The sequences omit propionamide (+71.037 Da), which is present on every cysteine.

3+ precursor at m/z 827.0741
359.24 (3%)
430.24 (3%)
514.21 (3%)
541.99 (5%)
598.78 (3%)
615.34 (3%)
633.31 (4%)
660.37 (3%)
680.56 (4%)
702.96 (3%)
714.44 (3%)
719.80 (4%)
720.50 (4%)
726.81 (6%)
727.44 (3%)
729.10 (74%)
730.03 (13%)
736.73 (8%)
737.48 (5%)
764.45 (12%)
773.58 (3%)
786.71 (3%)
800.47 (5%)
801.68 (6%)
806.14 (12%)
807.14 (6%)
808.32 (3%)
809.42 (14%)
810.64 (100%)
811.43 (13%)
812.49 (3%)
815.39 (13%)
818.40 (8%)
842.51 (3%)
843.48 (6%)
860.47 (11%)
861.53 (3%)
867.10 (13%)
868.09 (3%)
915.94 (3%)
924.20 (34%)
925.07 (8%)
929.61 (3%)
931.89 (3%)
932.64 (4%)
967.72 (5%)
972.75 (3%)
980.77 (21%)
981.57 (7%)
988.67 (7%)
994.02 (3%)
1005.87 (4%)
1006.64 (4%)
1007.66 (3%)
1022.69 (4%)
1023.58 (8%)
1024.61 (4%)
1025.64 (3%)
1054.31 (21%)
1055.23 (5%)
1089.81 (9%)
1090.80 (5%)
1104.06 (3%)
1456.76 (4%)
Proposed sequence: TSLAM(+15.99)LNIYPYNN(+0.98)GHIMVAPSR - 0.90
Monoisotopic mass: 2478.2036 Da | Precursor error: -1.2 ppm | Intensity explained: 61% | Neutral mass: 2478.200 Da | Residues the ladder does not order: T1-S2, N12-H15, M17-V18, P20-R22
Peak annotations:
810.64	y14++
729.10	y13++
924.20	y16++
1054.31	y18++
980.77	y17++
867.10	y15++
764.45	y20+++
860.47	b8
1089.81	y19++
1023.58	b9
843.48	b8-NH3
1024.61	b9 M+1
633.31	b6
1456.76	y13
680.56	y12++
598.78	y11++
842.51	b8-H2O
660.37	y6
430.24	y4
861.53	b8 M+1
615.34	b6-H2O
359.24	y3
773.58	y7

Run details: Metaproteomics of a methanogenic limonene-degrading enrichment culture containing Methanosaeta and the Omnitrophica (OP3) epibiont Candidatus Velamenicoccus archaeovorus, to study its predatory metabolism. Two replicate cultures were split by differential centrifugation into three cell fractions (10kS cells, 100S aggregates, 100S cells), each separated by SDS-PAGE into 10 gel slices. The sample: run type: fraction series; organism: Methanosaeta and Candidatus Velamenicoccus archaeovorus (enrichment culture); material: cells; medium: methanogenic medium with limonene as carbon source; extract: 10 000 S pellet (10kS cells); fraction: gel slice 10. The peptides come from proteins digested with trypsin. How were the spectra acquired? On LTQ Orbitrap Velos, using CID. Low-resolution MS/MS; allow 0.5 m/z on fragment masses.